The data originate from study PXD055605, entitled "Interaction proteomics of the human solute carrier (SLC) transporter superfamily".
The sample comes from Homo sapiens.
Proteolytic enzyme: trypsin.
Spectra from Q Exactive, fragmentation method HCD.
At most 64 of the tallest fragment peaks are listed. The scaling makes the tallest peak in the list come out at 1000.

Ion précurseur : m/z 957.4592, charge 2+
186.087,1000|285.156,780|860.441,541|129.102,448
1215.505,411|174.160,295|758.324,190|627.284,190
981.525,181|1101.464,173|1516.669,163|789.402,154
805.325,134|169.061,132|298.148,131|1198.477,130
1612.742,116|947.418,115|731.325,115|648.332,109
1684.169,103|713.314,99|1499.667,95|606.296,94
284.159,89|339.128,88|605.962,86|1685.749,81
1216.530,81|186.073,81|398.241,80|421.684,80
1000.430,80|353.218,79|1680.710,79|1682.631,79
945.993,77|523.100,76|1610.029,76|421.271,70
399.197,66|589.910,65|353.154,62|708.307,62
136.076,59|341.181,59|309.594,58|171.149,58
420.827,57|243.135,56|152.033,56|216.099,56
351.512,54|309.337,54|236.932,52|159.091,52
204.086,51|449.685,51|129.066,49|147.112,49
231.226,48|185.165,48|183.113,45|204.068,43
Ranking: {"GQVLSTINTNQMNNTHAA": "99%"}
Molecular formula: C77H128N26O29S
Intensity explained: 45%
Bonds covered: 10 of 17
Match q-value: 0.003
Species: Homo sapiens
Order not shown by the fragments: G1-Q2, S5-I7, N10-Q11, H16-A18
Assigned peaks: 298.148: y3, 399.197: y4, 627.284: y6, 758.324: y7, 1000.430: y9, 1101.464: y10, 1215.505: y11, 1516.669: y14, 186.087: b2, 285.156: b3, 398.241: b4, 1198.477: y11-17, 1499.667: y14-17, 1612.742: y15-17, 169.061: b2-17, 216.099: internal-NT, 353.154: internal-NTH